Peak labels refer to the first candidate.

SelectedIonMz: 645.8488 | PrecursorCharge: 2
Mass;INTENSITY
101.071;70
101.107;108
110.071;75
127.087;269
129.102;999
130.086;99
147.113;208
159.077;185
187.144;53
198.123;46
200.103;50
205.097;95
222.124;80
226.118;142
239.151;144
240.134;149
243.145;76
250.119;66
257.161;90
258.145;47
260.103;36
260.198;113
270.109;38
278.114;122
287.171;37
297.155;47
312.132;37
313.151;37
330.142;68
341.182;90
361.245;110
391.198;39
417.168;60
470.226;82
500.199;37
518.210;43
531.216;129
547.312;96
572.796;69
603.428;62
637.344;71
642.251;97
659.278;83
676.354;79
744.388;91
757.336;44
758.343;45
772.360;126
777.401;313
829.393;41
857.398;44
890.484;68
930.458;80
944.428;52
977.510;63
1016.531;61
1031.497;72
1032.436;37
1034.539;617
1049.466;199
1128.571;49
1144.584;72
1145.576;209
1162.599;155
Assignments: 147.113: y1 +K, 260.198: y2 +I, 361.245: y3 +T, 1162.599: y10, 258.145: b2 +KE, 930.458: b8, 1031.497: b9 +T, 1144.584: b10 +I, 572.796: b10++, 129.102: y1-H2O, 130.086: y1-NH3, 1016.531: y9-NH3, 1145.576: y10-NH3, 240.134: b2-H2O, 101.107: a1, 637.344: precursor-NH3++
ID: KEIDIEN[Deamidated]STIK (90%)
Modifications: deamidation on N7 | Chemical formula: C55H95N13O22 | Precursor error: +9.0 ppm | Share of listed intensity explained: 37% | Bonds covered: 5 of 10 | Precursor neutral mass: 1289.683 Da

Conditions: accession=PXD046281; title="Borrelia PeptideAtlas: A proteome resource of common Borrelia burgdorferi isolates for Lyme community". The specimen is from Borreliella burgdorferi. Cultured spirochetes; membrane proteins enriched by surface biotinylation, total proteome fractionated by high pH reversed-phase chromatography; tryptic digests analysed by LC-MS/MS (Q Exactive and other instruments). Conditions of this sample: run type: fraction series; strain: B31-5A4; extract: total proteome, high pH reversed-phase fractionation; fraction: fraction 1.